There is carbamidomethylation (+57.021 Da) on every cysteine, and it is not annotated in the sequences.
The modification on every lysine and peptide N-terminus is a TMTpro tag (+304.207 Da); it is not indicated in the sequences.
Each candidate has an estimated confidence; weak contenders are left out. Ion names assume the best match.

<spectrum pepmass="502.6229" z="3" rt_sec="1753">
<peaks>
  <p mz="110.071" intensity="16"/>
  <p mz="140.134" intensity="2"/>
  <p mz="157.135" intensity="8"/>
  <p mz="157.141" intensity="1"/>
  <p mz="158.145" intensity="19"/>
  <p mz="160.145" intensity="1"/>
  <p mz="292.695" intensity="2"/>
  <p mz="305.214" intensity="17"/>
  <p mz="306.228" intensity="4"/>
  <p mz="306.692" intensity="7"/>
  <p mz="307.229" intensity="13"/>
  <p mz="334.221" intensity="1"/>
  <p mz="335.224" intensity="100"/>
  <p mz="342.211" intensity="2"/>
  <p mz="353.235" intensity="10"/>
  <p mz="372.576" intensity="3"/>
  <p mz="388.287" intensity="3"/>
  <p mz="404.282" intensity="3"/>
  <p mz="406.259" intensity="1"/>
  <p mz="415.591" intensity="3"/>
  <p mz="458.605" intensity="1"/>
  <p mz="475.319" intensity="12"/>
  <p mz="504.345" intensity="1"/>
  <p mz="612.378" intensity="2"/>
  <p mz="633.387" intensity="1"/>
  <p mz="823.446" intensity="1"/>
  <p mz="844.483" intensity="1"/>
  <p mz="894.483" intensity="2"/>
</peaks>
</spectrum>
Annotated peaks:
  823.446 y4
  894.483 y5 +A
  404.282 b1 +V
  475.319 b2 +A
  612.378 b3 +H
  306.692 b3^2
  342.211 b4^2 +A
  110.071 immonium H
  305.214 cleaved tag
Matches:
- VAHAKEEN 0.98
PTMs: only the fixed ones
Share of listed intensity explained: 26%
Backbone bonds with an ion: 4 of 7
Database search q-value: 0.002
Termini: one end was not made by the enzyme

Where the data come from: Sampled organism(s): Homo sapiens. Digestion: trypsin. Note that the data were acquired on Orbitrap Exploris 480 with HCD fragmentation.